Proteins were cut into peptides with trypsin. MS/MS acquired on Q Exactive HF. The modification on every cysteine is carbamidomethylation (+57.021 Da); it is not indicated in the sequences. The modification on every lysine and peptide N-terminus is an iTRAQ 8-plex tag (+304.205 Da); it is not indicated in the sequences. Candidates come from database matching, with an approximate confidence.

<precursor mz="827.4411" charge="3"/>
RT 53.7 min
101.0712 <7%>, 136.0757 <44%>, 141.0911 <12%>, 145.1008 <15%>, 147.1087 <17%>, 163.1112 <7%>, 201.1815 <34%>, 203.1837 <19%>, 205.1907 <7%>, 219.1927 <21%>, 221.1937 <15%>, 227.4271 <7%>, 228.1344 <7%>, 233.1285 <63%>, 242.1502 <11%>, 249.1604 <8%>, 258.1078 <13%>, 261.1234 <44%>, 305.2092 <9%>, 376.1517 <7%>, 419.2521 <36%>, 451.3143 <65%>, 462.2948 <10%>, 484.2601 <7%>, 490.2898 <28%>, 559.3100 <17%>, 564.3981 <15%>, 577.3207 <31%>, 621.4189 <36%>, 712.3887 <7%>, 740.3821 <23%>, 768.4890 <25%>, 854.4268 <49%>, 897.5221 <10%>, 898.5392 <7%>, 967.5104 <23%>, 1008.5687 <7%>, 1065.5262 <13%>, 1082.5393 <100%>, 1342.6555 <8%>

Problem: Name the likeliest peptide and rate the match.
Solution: {"NASYNLDPYIQEFGIK": 0.99}

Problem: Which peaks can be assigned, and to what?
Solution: {"451.31": "y1", "564.40": "y2", "621.42": "y3", "768.49": "y4", "897.52": "y5", "419.25": "b1", "490.29": "b2", "577.32": "b3", "740.38": "b4", "854.43": "b5", "967.51": "b6", "1082.54": "b7", "1342.66": "b9", "1008.57": "y6-NH3", "559.31": "b3-H2O", "462.29": "a2", "712.39": "a4", "228.13": "internal NL", "233.13": "internal PY-CO", "242.15": "internal IQ", "258.11": "internal QE", "261.12": "internal PY", "101.07": "imm. Q", "136.08": "imm. Y", "305.21": "intact tag"}

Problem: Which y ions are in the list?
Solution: y1, y2, y3, y4 and y5.

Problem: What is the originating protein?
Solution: Protein argonaute-1 (AGO1, A0A452EA33), residues 442 to 457; number of other genes with the same peptide: 7.